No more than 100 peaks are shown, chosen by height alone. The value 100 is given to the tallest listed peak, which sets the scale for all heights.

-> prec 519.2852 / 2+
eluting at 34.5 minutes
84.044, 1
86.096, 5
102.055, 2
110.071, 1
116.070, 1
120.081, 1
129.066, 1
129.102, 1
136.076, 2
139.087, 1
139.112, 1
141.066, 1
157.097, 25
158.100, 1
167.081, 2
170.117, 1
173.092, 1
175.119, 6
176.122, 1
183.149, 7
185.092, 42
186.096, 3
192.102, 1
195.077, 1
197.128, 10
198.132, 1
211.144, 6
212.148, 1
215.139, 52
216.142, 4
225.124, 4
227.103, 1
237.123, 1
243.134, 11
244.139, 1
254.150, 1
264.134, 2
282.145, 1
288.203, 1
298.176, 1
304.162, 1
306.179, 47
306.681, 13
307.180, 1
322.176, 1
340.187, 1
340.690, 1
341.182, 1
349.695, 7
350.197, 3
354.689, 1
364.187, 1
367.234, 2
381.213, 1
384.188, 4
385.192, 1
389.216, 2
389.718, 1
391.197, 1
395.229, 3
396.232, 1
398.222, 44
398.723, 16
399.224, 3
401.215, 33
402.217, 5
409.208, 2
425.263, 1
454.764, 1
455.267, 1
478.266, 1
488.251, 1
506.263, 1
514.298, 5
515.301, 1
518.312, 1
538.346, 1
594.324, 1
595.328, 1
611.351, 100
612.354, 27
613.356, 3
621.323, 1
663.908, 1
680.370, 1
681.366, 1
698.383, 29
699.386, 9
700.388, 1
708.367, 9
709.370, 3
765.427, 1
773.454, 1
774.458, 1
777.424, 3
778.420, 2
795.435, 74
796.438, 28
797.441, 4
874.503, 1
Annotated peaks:
84.044,immonium E-H2O
86.096,immonium L/I
102.055,a1+
157.097,int. PS-CO
158.100,int. PS-CO 13C
167.081,int. PS-H2O
175.119,y1+
176.122,y1+ 13C
183.149,int. LP-CO
185.092,int. PS
186.096,int. PS 13C
211.144,int. LP
212.148,int. LP 13C
215.139,a2+
216.142,a2+ 13C
225.124,b2-H2O+
227.103,int. PE
243.134,b2+
244.139,b2+ 13C
264.134,int. PSP-H2O
282.145,int. PSP
298.176,int. LPS
304.162,y2+
306.179,y5++
306.681,y5++ 13C
307.180,y5++ 13C2
322.176,b3-H2O+
340.187,b3+
340.690,y6-H2O++
341.182,y6-NH3++
349.695,y6++
350.197,y6++ 13C
384.188,y3-NH3+
385.192,y3-NH3+ 13C
389.216,y7-H2O++
389.718,y7-H2O++ 13C
395.229,int. LPSP
396.232,int. LPSP 13C
398.222,y7++
398.723,y7++ 13C
399.224,y7++ 13C2
401.215,y3+
402.217,y3+ 13C
409.208,b4-H2O+
454.764,y8++
455.267,y8++ 13C
506.263,b5-H2O+
514.298,y4+
515.301,y4+ 13C
594.324,y5-NH3+
595.328,y5-NH3+ 13C
611.351,y5+
612.354,y5+ 13C
613.356,y5+ 13C2
621.323,int. PSPLPE
680.370,y6-H2O+
698.383,y6+
699.386,y6+ 13C
700.388,y6+ 13C2
777.424,y7-H2O+
795.435,y7+
796.438,y7+ 13C
797.441,y7+ 13C2
Candidates:
* ELPSPLPER, almost certain, 99%
Molecular formula: C46H76N12O15
Precursor mass error: +0.5 ppm
Cleavages seen: 8 of 8
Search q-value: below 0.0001
Residues whose order the peaks leave open: none

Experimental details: In terms of species, the sample is from Prevotella intermedia ATCC 25611 = DSM 20706. Sample details: strain: ATCC 25611. Protein digestion was performed with trypsin. The peptides were measured on Orbitrap Fusion Lumos.